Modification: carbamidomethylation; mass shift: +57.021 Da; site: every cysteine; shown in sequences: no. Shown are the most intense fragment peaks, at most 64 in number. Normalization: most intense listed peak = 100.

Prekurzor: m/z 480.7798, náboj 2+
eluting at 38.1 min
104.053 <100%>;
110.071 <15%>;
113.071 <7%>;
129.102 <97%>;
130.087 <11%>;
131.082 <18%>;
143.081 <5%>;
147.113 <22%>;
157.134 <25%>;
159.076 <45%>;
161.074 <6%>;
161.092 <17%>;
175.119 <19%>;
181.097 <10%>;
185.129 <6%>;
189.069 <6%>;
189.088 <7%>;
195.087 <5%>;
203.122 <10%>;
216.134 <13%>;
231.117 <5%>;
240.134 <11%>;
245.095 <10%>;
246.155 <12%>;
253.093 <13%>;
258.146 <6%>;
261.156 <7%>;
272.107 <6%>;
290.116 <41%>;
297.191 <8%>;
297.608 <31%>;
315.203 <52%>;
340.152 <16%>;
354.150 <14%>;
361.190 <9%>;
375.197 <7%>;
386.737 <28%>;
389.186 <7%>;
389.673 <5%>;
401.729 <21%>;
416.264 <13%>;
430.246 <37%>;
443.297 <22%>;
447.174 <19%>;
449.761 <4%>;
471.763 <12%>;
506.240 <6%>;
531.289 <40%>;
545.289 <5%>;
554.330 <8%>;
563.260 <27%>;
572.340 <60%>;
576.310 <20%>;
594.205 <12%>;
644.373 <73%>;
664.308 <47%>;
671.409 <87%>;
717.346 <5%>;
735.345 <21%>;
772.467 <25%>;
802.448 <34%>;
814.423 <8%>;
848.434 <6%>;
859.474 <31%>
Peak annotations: 175.119 [y1 +R] | 416.264 [y3 +QL] | 531.289 [y4 +D] | 644.373 [y5 +L] | 772.467 [y6 +K] | 386.737 [y6^2] | 189.088 [b2 +TS] | 545.289 [b5 +KLD] | 161.092 [a2]
Putative peptide: TSKLDQLR, 99%
Mods: none; Mass error: +5.3 ppm; Matched intensity: 16%; Neutral mass: 959.545 Da
Likely co-fragmented peptide: DHGHM(+15.99)LATGMEAR [z=3] - 246.155 [y2] | 253.093 [b2] | 375.197 [y3] | 447.174 [b4] | 506.240 [y4] | 563.260 [y5] | 664.308 [y6] | 735.345 [y7] | 848.434 [y8]

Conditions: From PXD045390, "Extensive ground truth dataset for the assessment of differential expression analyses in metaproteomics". Enzymatic digestion was performed using trypsin. MS2 spectra: HCD, acquired on Orbitrap Exploris 480.